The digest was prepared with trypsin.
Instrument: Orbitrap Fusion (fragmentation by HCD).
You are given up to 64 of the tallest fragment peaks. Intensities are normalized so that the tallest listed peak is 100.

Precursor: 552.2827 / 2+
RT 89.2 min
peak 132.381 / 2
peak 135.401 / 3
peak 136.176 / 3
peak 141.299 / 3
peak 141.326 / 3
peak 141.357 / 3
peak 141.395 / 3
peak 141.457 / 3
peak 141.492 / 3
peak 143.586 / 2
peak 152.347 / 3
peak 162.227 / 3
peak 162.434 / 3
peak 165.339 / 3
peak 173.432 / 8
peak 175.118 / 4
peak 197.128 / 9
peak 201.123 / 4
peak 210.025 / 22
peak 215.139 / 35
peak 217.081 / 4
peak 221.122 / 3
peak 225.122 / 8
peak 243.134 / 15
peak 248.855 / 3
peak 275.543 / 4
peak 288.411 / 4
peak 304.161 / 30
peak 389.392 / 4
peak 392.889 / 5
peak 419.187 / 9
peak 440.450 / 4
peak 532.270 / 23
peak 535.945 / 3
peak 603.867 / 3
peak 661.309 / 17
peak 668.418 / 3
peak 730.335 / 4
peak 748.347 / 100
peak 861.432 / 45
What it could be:
1. ELISELDER	99%
Explained intensity: 72%
Bonds covered: 7 of 8
Labelled peaks: 175.118: y1, 201.123: int IS, 215.139: a2, 217.081: int SE, 225.122: b2-H2O, 243.134: b2, 304.161: y2, 419.187: y3, 532.270: y4, 661.309: y5, 730.335: y6-H2O, 748.347: y6, 861.432: y7